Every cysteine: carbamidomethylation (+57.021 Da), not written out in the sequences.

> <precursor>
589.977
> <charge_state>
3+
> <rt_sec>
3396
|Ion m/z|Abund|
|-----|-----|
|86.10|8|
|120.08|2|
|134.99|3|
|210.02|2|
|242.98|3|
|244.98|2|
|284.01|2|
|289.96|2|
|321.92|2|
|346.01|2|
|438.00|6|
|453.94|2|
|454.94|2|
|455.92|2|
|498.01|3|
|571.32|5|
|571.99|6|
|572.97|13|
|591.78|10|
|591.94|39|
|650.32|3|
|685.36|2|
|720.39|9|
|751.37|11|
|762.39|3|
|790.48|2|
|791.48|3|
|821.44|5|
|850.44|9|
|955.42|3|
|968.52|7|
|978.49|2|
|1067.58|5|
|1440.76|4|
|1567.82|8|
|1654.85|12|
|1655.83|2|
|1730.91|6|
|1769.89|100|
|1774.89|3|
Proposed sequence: LSQDASVVFTSSSVGRK, fairly high, 90%
Modifications: none
Elemental formula: C75H126N22O27
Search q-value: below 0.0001
Residues the ladder does not order: Q3-V7, S11-K17
Peak annotations:
mz,ion
720.39,y7
821.44,y8
968.52,y9
1067.58,y10
1567.82,y15
1654.85,y16
86.10,imm L/I
120.08,imm F

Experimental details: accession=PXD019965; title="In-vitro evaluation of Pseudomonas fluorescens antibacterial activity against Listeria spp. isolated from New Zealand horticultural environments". Sample organism: Pseudomonas fluorescens. Experimental condition: material: cells; medium: BHI broth; time: 24 h growth; extract: whole-cell lysate, tryptic digest. Cleaved with trypsin. MS used: TripleTOF 6600.